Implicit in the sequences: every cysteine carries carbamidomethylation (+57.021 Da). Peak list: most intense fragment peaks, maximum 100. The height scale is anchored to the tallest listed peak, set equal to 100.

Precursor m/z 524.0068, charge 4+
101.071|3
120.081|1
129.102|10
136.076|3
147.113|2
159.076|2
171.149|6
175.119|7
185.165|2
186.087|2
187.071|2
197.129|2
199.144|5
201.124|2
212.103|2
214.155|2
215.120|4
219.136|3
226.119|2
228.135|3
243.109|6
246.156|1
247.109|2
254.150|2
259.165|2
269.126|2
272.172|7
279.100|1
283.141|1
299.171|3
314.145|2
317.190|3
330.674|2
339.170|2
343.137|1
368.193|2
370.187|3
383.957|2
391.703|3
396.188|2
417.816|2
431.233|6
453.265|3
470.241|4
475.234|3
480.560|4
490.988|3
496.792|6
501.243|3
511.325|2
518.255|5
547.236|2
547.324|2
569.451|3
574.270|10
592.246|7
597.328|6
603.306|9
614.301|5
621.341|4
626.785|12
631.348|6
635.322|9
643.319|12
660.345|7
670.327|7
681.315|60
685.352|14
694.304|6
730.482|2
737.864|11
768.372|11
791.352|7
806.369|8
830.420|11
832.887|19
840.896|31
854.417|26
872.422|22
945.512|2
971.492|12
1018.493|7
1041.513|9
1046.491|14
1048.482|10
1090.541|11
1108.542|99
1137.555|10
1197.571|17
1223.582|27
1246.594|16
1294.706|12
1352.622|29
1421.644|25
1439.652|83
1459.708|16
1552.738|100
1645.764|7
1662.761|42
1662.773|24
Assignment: GGQAVQLSEDHVPDREAER (99%)
PTMs: none; Calculated monoisotopic mass: 2091.9934 Da; Error: +2.3 ppm; Backbone bonds with an ion: 13 of 18; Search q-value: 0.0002; From protein: PPM-type phosphatase domain-containing protein (CHLRE_08g365632v5, A0A2K3DGU8); Organism: Chlamydomonas reinhardtii; Precursor neutral mass: 2091.998 Da; Order not fixed by the main ion series: G2-Q3, P13-D14, R15-E18
Assignments:
immonium Q 101.071
y1 175.119
internal-GQ 186.087
internal-VP 197.129
internal-LS 201.124
internal-VQ 228.135
b3 243.109
internal-QAV 299.171
b4 314.145
y5++ 330.674
y9+++ 370.187
b5-NH3 396.188
y12+++ 480.560
y13+++ 518.255
y5-NH3 643.319
y5 660.345
y14++ 840.896
y7-H2O 854.417
y7 872.422
y8 971.492
y18++ 1018.493
y9-H2O 1090.541
y9 1108.542
y10 1223.582
y11 1352.622
y12-H2O 1421.644
y12 1439.652
y13 1552.738
y14-H2O 1662.773

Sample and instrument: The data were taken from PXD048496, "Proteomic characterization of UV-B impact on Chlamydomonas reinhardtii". Taxonomy: Chlamydomonas reinhardtii. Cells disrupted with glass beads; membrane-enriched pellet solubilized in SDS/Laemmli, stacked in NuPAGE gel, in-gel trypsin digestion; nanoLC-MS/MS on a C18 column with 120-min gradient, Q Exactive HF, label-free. The sample: material: cells, membrane-enriched pellet; treatment: UV-B; time: 16 h; medium: High Salt Medium. Proteins were proteolysed with trypsin. Mass spectrometer: Q Exactive HF.